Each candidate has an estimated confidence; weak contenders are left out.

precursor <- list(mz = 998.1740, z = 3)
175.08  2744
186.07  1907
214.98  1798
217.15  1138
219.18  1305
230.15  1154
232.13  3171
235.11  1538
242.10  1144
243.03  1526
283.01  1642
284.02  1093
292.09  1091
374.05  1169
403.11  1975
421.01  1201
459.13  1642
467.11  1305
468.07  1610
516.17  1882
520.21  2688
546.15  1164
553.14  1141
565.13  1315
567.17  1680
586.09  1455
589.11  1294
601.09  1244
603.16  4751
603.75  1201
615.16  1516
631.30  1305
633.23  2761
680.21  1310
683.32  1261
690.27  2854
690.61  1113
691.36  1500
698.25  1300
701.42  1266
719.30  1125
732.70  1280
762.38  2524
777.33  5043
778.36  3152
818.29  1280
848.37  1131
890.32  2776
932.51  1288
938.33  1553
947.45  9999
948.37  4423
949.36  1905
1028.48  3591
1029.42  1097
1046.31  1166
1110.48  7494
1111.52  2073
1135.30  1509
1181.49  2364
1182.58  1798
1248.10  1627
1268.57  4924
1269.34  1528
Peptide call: LDASFVIEGIGQYAFLSAYGISSGSGAVGR - high, 99%
Chemical formula: C135H206N34O43
Calculated monoisotopic mass: 2991.4978 Da
Cleavages seen: 14 of 29
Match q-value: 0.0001
Order not fixed by the main ion series: L1-V6, I7-G9, I10-L16, G26-V28
Annotation: y1 = 175.08, y2 = 232.13, y5 = 459.13, y5 2+ = 230.15, y6 = 546.15, y7 = 603.16, y8 = 690.27, y9 = 777.33, y10 = 890.32, y11 = 947.45, y12 = 1110.48, y13 = 1181.49, y14 = 1268.57, b6 = 633.23, b9 = 932.51, b5-H2O = 516.17, y9 isotope = 778.36, y11 isotope = 948.37, y12 isotope = 1111.52, y13 isotope = 1182.58

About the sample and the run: Protein cleavage by trypsin. The technique used to fragment the peptides was HCD. Expect fragment mass errors of up to 0.5 m/z.